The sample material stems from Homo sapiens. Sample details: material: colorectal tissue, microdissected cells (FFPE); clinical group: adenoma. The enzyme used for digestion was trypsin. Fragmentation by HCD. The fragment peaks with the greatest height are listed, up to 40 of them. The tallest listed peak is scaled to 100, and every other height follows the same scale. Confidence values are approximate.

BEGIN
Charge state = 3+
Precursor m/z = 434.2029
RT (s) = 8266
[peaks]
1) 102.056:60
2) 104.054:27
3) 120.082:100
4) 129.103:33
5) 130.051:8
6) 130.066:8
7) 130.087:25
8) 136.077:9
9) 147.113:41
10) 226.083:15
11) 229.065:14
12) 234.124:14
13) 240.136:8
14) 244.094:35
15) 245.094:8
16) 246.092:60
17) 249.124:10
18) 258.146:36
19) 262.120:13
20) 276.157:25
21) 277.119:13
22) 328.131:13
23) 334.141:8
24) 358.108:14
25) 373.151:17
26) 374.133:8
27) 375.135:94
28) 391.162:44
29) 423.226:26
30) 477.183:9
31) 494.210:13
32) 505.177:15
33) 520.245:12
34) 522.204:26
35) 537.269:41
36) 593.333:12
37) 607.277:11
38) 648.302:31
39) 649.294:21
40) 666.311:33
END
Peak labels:
147.11  y1 +K
276.16  y2 +E
423.23  y3 +F
537.27  y4 +N
666.31  y5 +E
246.09  b2 +MN
375.14  b3 +E
522.20  b4 +F
129.10  y1-H2O
130.09  y1-NH3
258.15  y2-H2O
520.25  y4-NH3
648.30  y5-H2O
229.07  b2-NH3
358.11  b3-NH3
505.18  b4-NH3
494.21  a4
226.08  internal NE-H2O
234.12  internal NF-CO
244.09  internal NE
249.12  internal EF-CO
262.12  internal NF
277.12  internal EF
373.15  internal NEF-H2O
391.16  internal NEF
102.06  imm(E)
104.05  imm(M)
120.08  imm(F)
Proposed sequence: MNEFLENFEK, 0.99
PTMs: none | Elemental formula: C58H85N13O19S | Mass error: +4.9 ppm | Share of listed intensity explained: 88% | Bond coverage: 8 of 9 | Protein: Protein NipSnap homolog 3A (NIPSNAP3A, Q9UFN0) | Residues: 49-58